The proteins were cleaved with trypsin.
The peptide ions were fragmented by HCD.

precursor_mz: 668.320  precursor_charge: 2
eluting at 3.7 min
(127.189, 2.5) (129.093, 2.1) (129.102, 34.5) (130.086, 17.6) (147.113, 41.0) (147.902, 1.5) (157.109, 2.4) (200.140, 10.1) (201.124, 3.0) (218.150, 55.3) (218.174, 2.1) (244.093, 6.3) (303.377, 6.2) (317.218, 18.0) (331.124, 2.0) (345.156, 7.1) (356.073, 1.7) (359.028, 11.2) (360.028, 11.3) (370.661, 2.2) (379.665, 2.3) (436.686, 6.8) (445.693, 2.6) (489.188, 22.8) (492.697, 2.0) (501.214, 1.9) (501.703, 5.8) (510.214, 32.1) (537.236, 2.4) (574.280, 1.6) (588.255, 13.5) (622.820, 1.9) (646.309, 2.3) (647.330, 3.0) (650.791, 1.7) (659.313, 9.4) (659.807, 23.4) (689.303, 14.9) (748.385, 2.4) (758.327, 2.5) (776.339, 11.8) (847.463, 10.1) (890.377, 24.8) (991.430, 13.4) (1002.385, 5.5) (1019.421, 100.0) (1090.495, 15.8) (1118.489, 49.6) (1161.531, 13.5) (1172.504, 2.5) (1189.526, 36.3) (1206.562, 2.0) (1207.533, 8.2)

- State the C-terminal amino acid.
  Lysine (K)

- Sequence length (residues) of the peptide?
  Length: 12 residues.

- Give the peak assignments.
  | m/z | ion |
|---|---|
| 147.113 | y1 +K |
| 218.150 | y2 +A |
| 317.218 | y3 +V |
| 647.330 | y6 +SNE |
| 748.385 | y7 +T |
| 489.188 | b4 |
| 588.255 | b5 +V |
| 689.303 | b6 +T |
| 345.156 | b6^2 |
| 776.339 | b7 +S |
| 890.377 | b8 +N |
| 445.693 | b8^2 |
| 1019.421 | b9 +E |
| 510.214 | b9^2 |
| 1118.489 | b10 +V |
| 1189.526 | b11 +A |
| 129.102 | y1-H2O |
| 130.086 | y1-NH3 |
| 200.140 | y2-H2O |
| 201.124 | y2-NH3 |
| 758.327 | b7-H2O |
| 379.665 | b7-H2O^2 |
| 436.686 | b8-H2O^2 |
| 1002.385 | b9-NH3 |
| 501.703 | b9-NH3^2 |
| 1172.504 | b11-NH3 |
| 991.430 | a9 |
| 1090.495 | a10 |
| 1161.531 | a11 |
| 659.313 | parent-H2O^2 |
| 659.807 | parent-NH3^2 |
| 244.093 | internal NE |
| 331.124 | internal SNE |

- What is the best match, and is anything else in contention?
  RGC(cam)DVTSNEVAK [confident]

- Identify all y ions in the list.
  y1, y2, y3, y6 and y7.

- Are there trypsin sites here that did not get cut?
  1, namely after R1.